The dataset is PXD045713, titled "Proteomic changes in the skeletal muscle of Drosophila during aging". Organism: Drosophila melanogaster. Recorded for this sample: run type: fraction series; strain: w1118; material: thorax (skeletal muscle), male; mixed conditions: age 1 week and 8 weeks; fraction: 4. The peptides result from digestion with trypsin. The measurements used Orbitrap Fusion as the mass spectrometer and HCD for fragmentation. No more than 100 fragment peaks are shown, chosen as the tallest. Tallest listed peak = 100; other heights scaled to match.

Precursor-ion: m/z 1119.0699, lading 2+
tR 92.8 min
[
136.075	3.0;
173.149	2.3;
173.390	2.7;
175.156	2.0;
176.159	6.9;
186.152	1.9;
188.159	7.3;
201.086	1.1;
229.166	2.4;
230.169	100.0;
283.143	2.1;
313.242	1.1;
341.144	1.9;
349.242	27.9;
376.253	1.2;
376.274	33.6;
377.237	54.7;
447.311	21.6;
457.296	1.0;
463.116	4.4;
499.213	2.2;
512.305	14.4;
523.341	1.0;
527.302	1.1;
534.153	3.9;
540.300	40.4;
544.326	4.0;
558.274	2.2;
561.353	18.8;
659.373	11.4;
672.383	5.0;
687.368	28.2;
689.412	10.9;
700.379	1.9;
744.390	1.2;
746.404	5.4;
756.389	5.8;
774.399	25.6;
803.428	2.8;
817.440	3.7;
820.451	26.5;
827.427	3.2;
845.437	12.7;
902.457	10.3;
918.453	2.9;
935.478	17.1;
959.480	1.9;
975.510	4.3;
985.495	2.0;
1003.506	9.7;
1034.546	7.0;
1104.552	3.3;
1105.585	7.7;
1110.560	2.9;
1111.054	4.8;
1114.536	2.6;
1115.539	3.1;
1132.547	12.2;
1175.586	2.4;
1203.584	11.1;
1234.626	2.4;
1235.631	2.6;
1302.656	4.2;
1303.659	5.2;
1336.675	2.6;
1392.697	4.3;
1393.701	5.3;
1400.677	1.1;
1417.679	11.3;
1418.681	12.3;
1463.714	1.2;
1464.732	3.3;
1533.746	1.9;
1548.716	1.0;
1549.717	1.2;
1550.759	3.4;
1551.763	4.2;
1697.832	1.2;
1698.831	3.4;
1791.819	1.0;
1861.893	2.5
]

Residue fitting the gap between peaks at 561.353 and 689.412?
The two peaks differ by 128.059; this matches glutamine (Q), residue mass 128.059.

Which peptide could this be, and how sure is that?
(+229.16)-FYFSAGTEAVDMQNAK(+229.16) (99%)

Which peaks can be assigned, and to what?
230.17 -> cleaved tag, 377.24 -> b(1), 540.30 -> b(2), 376.27 -> y(1), 687.37 -> b(3), 349.24 -> a(1), 820.45 -> y(5), 774.40 -> b(4), 447.31 -> y(2), 561.35 -> y(3), 935.48 -> y(6), 512.31 -> a(2), 845.44 -> b(5), 1418.68 -> b(11) isotope, 1132.55 -> b(8), 659.37 -> a(3), 1417.68 -> b(11), 1203.58 -> b(9), 689.41 -> y(4), 902.46 -> b(6), 1003.51 -> b(7), 1105.59 -> y(8), 1034.55 -> y(7), 756.39 -> b(4)-H2O, 746.40 -> a(4), 1393.70 -> y(11) isotope, 1303.66 -> b(10) isotope, 672.38 -> y(4)-NH3, 1111.05 -> parent-NH3 2+ isotope, 1392.70 -> y(11), 975.51 -> a(7), 1551.76 -> y(13) isotope, 1302.66 -> b(10), 544.33 -> y(3)-NH3, 817.44 -> a(5), 1550.76 -> y(13), 1104.55 -> a(8), 827.43 -> b(5)-H2O, 1115.54 -> b(8)-H2O isotope, 136.08 -> Imm-Y, 918.45 -> y(6)-NH3, 1110.56 -> parent-NH3 2+, 803.43 -> y(5)-NH3, 1235.63 -> y(9) isotope, 1114.54 -> b(8)-H2O, 1234.63 -> y(9), 1175.59 -> a(9), 985.50 -> b(7)-H2O, 1533.75 -> y(13)-NH3, 1549.72 -> b(12) isotope, 1697.83 -> y(14), 201.09 -> int EA, 1548.72 -> b(12)

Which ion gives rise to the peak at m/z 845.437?
Assignment for m/z 845.437: b(5), i.e. the first 5 residues (FYFSA), charge 1+.